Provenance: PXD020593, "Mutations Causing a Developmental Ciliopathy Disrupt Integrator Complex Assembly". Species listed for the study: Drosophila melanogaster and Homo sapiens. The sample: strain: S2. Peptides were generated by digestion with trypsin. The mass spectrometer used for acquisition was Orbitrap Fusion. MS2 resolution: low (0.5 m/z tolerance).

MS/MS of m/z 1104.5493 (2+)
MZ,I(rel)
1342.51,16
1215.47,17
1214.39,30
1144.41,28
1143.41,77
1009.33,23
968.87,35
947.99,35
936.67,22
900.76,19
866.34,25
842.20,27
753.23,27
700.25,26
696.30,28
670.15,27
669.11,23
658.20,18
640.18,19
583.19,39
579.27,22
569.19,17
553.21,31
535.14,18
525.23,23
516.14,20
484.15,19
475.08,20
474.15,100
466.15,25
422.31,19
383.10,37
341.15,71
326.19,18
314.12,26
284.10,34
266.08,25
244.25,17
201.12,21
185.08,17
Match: LADSEIAAALDEPEVDEVPPK
Probability correct: 0.90
Other contenders: none
Calculated mass: 2207.0845 Da
Matched intensity: 23%
Backbone bonds with an ion: 8 of 20
Protein: Recombination repair protein 1 (Rrp1, P27864)
Taxon: Drosophila melanogaster
Observed mass: 2207.084 Da
Peak identities: 244.25: y2; 341.15: y3; 569.19: y5; 1009.33: y9; 185.08: b2; 516.14: b5; 700.25: b7; 842.20: b9; 422.31: y4-18; 753.23: b8-18